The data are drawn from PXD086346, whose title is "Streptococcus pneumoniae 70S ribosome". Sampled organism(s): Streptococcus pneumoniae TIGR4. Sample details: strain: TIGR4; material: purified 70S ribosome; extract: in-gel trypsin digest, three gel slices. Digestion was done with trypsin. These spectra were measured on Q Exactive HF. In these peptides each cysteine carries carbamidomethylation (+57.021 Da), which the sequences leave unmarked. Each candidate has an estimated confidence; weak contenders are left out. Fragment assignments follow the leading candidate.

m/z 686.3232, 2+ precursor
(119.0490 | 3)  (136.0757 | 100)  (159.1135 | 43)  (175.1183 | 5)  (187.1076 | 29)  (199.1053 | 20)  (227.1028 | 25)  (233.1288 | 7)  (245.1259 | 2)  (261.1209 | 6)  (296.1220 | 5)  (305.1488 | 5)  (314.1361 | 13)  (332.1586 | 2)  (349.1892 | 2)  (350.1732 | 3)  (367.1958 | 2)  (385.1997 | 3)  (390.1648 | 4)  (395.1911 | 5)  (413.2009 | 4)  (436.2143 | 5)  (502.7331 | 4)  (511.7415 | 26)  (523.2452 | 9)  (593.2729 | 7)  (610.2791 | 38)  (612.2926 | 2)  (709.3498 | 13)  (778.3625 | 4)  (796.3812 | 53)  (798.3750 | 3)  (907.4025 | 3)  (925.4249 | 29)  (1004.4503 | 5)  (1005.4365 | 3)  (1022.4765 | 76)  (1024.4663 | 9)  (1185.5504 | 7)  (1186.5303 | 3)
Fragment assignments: 175.1183 y1 | 436.2143 y4 | 523.2452 y5 | 610.2791 y6 | 709.3498 y7 | 796.3812 y8 | 925.4249 y9 | 1022.4765 y10 | 511.7415 y10(2+) | 1185.5504 y11 | 593.2729 y11(2+) | 187.1076 b2 | 350.1732 b3 | 245.1259 y2-NH3 | 778.3625 y8-H2O | 907.4025 y9-H2O | 502.7331 y10-H2O(2+) | 332.1586 b3-H2O | 159.1135 a2 | 227.1028 internal PE | 296.1220 internal PES-H2O | 314.1361 internal PES | 390.1648 internal YPE | 413.2009 internal PESV | 136.0757 imm. Y
Call: SVYPESVSSSSSR
Estimated confidence: high, 99%
Chemical formula: C56H90N16O24
Mass error: +0.3 ppm
Bonds covered: 9 of 12
Protein match: Aminopeptidase (pepC, A0A0H2UNE1)
Precursor neutral mass: 1370.632 Da